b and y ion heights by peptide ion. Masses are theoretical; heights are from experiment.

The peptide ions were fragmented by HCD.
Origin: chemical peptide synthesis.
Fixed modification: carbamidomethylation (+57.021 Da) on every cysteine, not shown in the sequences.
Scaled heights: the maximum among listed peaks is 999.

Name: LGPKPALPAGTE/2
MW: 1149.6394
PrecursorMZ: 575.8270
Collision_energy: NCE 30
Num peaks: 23
148.0604 280 y1+
171.1128 30 b2+
249.1081 270 y2+
268.1656 10 b3+
306.1296 100 y3+
377.1667 20 y4+
387.7473 120 b8++
396.2605 40 b4+
423.2658 80 b9++
451.7766 110 b10++
474.2195 500 y5+
490.7742 60 y10++
502.3004 90 b11++
564.3504 150 b6+
587.3035 20 y6+
677.4344 999 b7+
774.4872 30 b8+
845.5244 370 b9+
883.4883 30 y9+
902.5458 280 b10+
980.5411 10 y10+
1003.5935 60 b11+
1037.5626 10 y11+

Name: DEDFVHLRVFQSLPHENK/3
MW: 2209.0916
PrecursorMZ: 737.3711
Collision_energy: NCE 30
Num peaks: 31
147.1128 20 y1+
245.0768 160 b2+
261.1557 130 y2+
312.6586 20 y5++
360.1038 320 b3+
390.1983 60 y3+
506.7460 80 b8++
507.1722 100 b4+
527.2573 30 y4+
556.2802 30 b9++
624.3100 250 y5+
629.8144 20 b10++
677.8649 100 y11++
693.8437 60 b11++
734.4070 140 y12++
737.3597 999 b12++
743.2995 50 b6+
793.9017 80 b13++
802.9364 420 y13++
824.4261 60 y7+
842.4281 20 b14++
852.4706 220 y14++
856.3835 20 b7+
910.9576 40 b15++
926.0048 80 y15++
952.4847 30 y8+
975.4789 60 b16++
983.5183 160 y16++
1032.5004 10 b17++
1099.5531 20 y9+
1586.7961 20 b13+

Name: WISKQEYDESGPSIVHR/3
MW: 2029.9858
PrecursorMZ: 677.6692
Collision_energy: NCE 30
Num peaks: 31
175.1190 884 y1+
300.1707 256 b2+
306.1848 51 y5++
312.1779 359 y2+
354.7112 999 y6++
383.2219 397 y7++
411.2463 666 y3+
426.7379 269 y8++
491.2592 64 y9++
524.3303 410 y4+
525.7482 64 b8++
548.7727 51 y10++
611.3624 730 y5+
630.3044 90 y11++
643.3562 77 b5+
708.4152 999 y6+
758.8550 77 y13++
765.4366 833 y7+
772.3988 141 b6+
822.9025 77 y14++
852.4686 704 y8+
866.4185 884 y15++
922.9605 141 y16++
981.5112 205 y9+
1050.4891 102 b8+
1096.5382 230 y10+
1259.6014 90 y11+
1266.5637 77 b10+
1323.5852 77 b11+
1388.6440 77 y12+
1516.7026 64 y13+

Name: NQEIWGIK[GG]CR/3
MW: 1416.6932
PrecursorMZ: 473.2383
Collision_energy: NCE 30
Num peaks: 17
175.1190 110 y1+
243.1088 220 b2+
289.1474 170 y3++
335.1496 480 y2+
345.6894 170 y4++
372.1514 210 b3+
374.2001 150 y5++
467.2398 509 y6++
485.2354 80 b4+
523.7819 100 y7++
577.2875 999 y3+
588.3032 20 y8++
690.3716 250 y4+
728.3362 140 b6+
747.3930 829 y5+
933.4724 280 y6+
1046.5564 40 y7+

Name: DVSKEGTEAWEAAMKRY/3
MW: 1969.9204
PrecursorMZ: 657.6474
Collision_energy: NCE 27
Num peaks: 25
182.0812 912 y1+
215.1026 369 b2+
302.1347 98 b3+
334.6811 76 y5++
338.1823 119 y2+
370.1996 293 y6++
434.7209 163 y7++
459.2142 87 b9++
466.2773 185 y3+
527.7606 239 y8++
559.2722 119 b5+
563.2791 206 y9++
597.3177 413 y4+
616.7751 98 b11++
627.8004 87 y10++
668.3549 521 y5+
706.8350 532 y12++
739.3920 749 y6+
771.3563 901 y13++
835.4037 337 y14++
868.4346 456 y7+
878.9198 999 y15++
917.4211 445 b9+
1054.5139 163 y8+
1103.5004 119 b10+

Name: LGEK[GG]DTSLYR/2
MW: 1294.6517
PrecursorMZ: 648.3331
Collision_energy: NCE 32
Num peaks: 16
171.1128 160 b2+
175.1190 200 y1+
300.1554 70 b3+
338.1823 180 y2+
451.2664 100 y3+
498.7591 320 y7++
538.2984 290 y4+
542.2933 80 b4+
563.2804 200 y8++
591.7911 320 y9++
639.3461 639 y5+
657.3203 40 b5+
754.3730 999 y6+
996.5109 390 y7+
1125.5535 130 y8+
1182.5750 310 y9+

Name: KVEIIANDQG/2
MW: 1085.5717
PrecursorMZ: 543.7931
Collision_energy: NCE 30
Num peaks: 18
204.0979 230 y2+
228.1707 90 b2+
292.1943 20 b5++
319.1248 130 y3+
327.7129 60 b6++
357.2133 270 b3+
384.7343 20 b7++
433.1678 60 y4+
442.2478 140 b8++
470.2973 629 b4+
504.2049 100 y5+
506.2771 10 b9++
583.3813 999 b5+
617.2889 50 y6+
654.4185 430 b6+
730.3730 20 y7+
768.4614 210 b7+
883.4883 260 b8+

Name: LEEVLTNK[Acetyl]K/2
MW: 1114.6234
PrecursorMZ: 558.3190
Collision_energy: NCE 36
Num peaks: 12
147.1128 80 y1+
243.1339 999 b2+
317.2183 509 y2+
323.2001 20 y5++
372.1765 400 b3+
431.2613 420 y3+
471.2449 60 b4+
532.3090 709 y4+
645.3930 639 y5+
744.4614 320 y6+
873.5040 410 y7+
1002.5466 130 y8+

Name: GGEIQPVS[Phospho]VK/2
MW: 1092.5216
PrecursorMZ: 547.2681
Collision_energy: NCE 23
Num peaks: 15
115.0502 80 b2+
147.1128 50 y1+
244.0928 380 b3+
246.1812 20 y2+
357.1768 340 b4+
369.1833 10 y6++
413.1796 130 y3+
425.7253 100 y7++
485.2354 320 b5+
490.2466 30 y8++
512.2480 10 y4+
609.3008 999 y5+
681.3566 70 b7+
737.3593 160 y6+
850.4434 170 y7+

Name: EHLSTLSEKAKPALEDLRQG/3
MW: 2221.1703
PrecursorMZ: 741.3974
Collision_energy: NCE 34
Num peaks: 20
267.1088 589 b2+
360.1990 60 y3+
380.1928 290 b3+
449.2193 40 b8++
467.2249 50 b4+
473.2831 470 y4+
499.7669 90 y9++
563.8144 60 y10++
588.3100 90 y5+
681.3566 60 b6+
717.3526 140 y6+
771.4177 70 y14++
830.4366 170 y7+
901.4738 130 y8+
921.9996 150 y17++
978.5416 220 y18++
998.5266 999 y9+
1126.6215 140 y10+
1197.6586 160 y11+
1325.7535 50 y12+

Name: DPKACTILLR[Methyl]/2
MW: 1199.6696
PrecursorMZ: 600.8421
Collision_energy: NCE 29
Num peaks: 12
189.1346 20 y1+
213.0870 10 b2+
302.2187 30 y2+
341.1819 10 b3+
412.2191 20 b4+
494.8022 140 y8++
528.3868 10 y4+
543.3286 999 y9++
629.4344 30 y5+
789.4651 80 y6+
860.5023 190 y7+
988.5972 20 y8+

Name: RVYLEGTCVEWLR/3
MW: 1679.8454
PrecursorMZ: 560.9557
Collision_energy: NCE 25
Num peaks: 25
175.1190 178 y1+
288.2030 111 y2+
331.1870 67 b5++
351.7003 44 y5++
359.6978 55 b6++
410.2216 122 b7++
419.2401 122 b3+
431.7156 189 y6++
474.2823 444 y3+
482.2395 78 y7++
490.2369 22 b8++
510.7502 22 y8++
532.3242 255 b4+
539.7711 22 b9++
603.3250 999 y4+
661.3668 366 b5+
702.3933 721 y5+
718.3882 355 b6+
819.4359 278 b7+
862.4240 466 y6+
963.4717 22 y7+
979.4666 222 b8+
1020.4931 89 y8+
1078.5350 55 b9+
1207.5776 22 b10+